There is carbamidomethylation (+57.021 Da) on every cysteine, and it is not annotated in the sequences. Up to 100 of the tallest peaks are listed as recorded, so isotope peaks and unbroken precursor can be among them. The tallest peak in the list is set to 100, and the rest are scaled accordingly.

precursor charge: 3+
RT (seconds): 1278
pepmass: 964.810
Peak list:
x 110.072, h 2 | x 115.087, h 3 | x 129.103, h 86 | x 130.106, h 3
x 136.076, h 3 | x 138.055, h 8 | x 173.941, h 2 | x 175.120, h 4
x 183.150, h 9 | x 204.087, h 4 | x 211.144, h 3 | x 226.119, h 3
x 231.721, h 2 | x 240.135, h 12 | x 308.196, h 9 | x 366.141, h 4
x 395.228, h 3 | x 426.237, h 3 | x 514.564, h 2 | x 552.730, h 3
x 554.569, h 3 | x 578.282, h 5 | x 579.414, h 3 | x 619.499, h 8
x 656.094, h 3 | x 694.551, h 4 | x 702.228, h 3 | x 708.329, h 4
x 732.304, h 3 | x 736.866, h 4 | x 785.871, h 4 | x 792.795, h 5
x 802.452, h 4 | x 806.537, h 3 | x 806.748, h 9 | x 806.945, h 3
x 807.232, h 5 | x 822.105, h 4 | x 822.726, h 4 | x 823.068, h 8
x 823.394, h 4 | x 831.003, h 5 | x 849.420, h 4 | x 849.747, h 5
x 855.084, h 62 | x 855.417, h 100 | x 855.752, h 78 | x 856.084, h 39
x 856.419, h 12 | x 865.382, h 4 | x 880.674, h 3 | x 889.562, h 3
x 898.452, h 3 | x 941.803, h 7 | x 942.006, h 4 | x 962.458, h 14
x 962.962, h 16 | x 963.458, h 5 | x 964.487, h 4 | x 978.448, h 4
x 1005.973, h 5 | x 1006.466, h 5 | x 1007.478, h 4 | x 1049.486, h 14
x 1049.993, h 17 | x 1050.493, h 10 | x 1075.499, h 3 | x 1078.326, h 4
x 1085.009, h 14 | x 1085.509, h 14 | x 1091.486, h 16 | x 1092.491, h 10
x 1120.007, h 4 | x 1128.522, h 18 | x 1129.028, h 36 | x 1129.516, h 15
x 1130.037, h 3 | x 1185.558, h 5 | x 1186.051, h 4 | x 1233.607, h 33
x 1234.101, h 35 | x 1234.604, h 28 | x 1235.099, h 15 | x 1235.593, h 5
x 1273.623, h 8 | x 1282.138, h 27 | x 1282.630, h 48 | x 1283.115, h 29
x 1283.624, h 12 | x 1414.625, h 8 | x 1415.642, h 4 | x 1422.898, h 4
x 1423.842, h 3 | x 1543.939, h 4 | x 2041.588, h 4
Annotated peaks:
  175.120 y1 +R
  578.282 y6
  865.382 y9 +TGE
  1091.486 y11 +PE
  1414.625 y14 +PPE
  785.871 y15^2 +R
  962.458 y18^2 +PQQ
  1005.973 y19^2 +S
  1049.486 y20^2 +S
  1085.009 y21^2 +A
  1128.522 y22^2 +S
  1233.607 y24^2 +PL
  1282.138 y25^2 +P
  855.084 y25^3
  426.237 b4
  1120.007 y22-NH3^2
  1273.623 y25-NH3^2
  308.196 internal PPL
  395.228 internal PPLS
  855.417 y25^3 isotope
  855.752 y25^3 2nd isotope
  856.084 y25^3 3rd isotope
  962.962 y18^2 isotope
  963.458 y18^2 2nd isotope
  1006.466 y19^2 isotope
  1049.993 y20^2 isotope
  1050.493 y20^2 2nd isotope
  1085.509 y21^2 isotope
  1092.491 y11 isotope
  1129.028 y22^2 isotope
  1234.101 y24^2 isotope
  1234.604 y24^2 2nd isotope
  1235.099 y24^2 3rd isotope
  1282.630 y25^2 isotope
Peptide: AEKPPLSASSPQQRPPEPETGESAGTSR picked at isotope +1 90%
Modifications: none | Formula: C120H195N37O46 | Calculated monoisotopic mass: 2890.4057 Da | Intensity explained: 65% | From protein: TSC22 domain family protein 4 (TSC22D4, Q9Y3Q8) | Protein positions: 181-208 | Protein's organism: Homo sapiens | Residues the ladder does not order: A1-K3, P5-L6, P11-Q13, P15-E17, P18-E19, T20-E22, S23-S27

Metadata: The sample analysed here came from Homo sapiens. Sample details: material: peripheral blood mononuclear cells; treatment: inflammatory stimulation; extract: cytoplasmic protein fraction; method: Q Exactive, shotgun LC-MS/MS. The peptides come from proteins digested with trypsin. Precursors were fragmented using HCD.